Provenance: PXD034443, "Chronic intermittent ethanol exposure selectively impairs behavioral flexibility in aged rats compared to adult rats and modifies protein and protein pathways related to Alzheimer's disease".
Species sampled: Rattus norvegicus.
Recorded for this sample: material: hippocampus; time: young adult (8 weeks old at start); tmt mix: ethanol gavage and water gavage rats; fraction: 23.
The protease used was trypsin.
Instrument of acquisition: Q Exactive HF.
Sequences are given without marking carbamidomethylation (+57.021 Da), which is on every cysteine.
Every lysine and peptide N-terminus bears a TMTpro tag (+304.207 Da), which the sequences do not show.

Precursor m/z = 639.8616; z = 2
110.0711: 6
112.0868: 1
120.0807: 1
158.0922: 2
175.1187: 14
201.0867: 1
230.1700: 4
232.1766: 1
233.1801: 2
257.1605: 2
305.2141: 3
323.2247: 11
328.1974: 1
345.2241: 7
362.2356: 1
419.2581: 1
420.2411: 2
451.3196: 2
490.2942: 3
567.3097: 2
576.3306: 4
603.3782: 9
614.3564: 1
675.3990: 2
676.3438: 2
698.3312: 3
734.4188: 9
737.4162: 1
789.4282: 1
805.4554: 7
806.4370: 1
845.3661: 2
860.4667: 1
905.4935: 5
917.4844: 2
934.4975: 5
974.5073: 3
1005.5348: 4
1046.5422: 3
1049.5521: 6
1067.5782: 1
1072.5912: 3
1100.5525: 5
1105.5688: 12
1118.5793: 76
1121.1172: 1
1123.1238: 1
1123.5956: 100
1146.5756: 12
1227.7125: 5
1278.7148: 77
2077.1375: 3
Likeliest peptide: GGAIMAEAVR
Match probability: 0.99
Mods: only the fixed ones
Formula: C48[13C]7H96N14[15N]2O16S
Matched intensity: 35%
Bond coverage: 9 of 9
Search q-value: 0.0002
Protein: Acetylserotonin O-methyltransferase-like (Asmtl, A0A8I6AKB0)
Residues: 219-228
Taxon: Rattus norvegicus
Assignments: precursor 1278.71, y1 175.12, b4 603.38, b5 734.42, b6 805.46, y3 345.22, b7 934.50, b8 1005.53, b3 490.29, cleaved tag 305.21, y9 917.48, y1-NH3 158.09, y6 676.34, y2-NH3 257.16, y7 789.43, b2 419.26, y3-NH3 328.20, b1 362.24, y8 860.47, immonium R-NH3 112.09